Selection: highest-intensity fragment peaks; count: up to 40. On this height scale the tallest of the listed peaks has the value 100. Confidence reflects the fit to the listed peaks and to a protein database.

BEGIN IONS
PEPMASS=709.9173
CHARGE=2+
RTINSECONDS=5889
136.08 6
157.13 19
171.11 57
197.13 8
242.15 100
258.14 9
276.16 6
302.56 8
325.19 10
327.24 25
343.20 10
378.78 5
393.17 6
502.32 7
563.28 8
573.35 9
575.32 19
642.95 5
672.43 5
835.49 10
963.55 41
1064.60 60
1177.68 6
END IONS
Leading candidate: LGAITGAYVALIEK, probability 99%
Chemical formula: C66H111N15O19 | Theoretical neutral mass: 1417.8181 Da | Error: +1.4 ppm | Explained intensity: 76% | Order not shown by the fragments: L1-G2, G6-A7, E13-K14
Peak labels: 136.08 immonium Y; 171.11 b2; 242.15 b3; 258.14 y2-H2O; 276.16 y2; 343.20 int GAIT; 393.17 int TGAY; 502.32 y4; 573.35 y5; 672.43 y6; 835.49 y7; 963.55 y9; 1064.60 y10; 1177.68 y11

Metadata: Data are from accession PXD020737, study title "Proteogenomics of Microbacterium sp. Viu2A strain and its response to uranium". The origin of the sample is Microbacterium sp. Enzyme: trypsin. Instrument | Q Exactive HF.